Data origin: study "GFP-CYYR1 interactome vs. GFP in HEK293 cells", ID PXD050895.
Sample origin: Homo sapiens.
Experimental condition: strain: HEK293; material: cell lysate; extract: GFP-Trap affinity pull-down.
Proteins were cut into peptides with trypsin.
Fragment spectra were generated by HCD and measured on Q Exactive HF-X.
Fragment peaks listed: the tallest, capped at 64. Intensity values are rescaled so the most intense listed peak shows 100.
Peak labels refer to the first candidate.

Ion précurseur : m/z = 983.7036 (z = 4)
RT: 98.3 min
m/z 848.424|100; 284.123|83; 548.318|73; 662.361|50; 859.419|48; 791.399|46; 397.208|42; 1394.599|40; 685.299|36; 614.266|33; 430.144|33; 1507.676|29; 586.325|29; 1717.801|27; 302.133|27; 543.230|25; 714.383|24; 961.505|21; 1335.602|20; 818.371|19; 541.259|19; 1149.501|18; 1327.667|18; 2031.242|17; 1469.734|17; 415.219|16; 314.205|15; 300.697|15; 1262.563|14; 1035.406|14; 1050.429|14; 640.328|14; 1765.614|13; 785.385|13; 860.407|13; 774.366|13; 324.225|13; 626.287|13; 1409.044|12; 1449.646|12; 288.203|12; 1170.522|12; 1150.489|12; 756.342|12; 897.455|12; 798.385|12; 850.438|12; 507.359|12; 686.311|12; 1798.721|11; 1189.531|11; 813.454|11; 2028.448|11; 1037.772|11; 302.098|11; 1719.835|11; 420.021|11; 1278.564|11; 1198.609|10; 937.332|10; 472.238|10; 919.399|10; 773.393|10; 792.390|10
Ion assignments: 288.20: y2 +IR | 548.32: y4 +PY | 662.36: y5 +N | 791.40: y6 +E | 848.42: y7 +G | 961.51: y8 +L | 1719.84: y15 | 302.13: b3 +[+42.0106]-ATS | 415.22: b4 +L | 472.24: b5 +G | 774.37: b8 +SNT | 1335.60: b12 | 1449.65: b13 +N | 818.37: b14(2+) +W | 773.39: y6-18 | 284.12: b3-18 | 397.21: b4-18 | 541.26: b6-18 | 756.34: b8-18 | 919.40: b9-18 | 302.10: int(DAD) | 324.23: int(PIL)
Proposed peptides: {"[+42.0106]-ATSLGSNTYNRQNWEDADFPILCQTCLGENPYIR": "90%"}
Molecular formula: C170H255N47O57S2
Calculated mass: 3930.7941 Da
Precursor mass error: -2.2 ppm
Explained intensity: 46%
Backbone bonds with an ion: 14 of 33
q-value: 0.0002
Source protein: Pre-mRNA-splicing factor RBM22 (RBM22, Q9NW64)
Protein positions: 2-35
Residues the ladder does not order: A1-S3, S6-T8, Y9-Q12, E15-F19, P20-C26, P31-Y32, I33-R34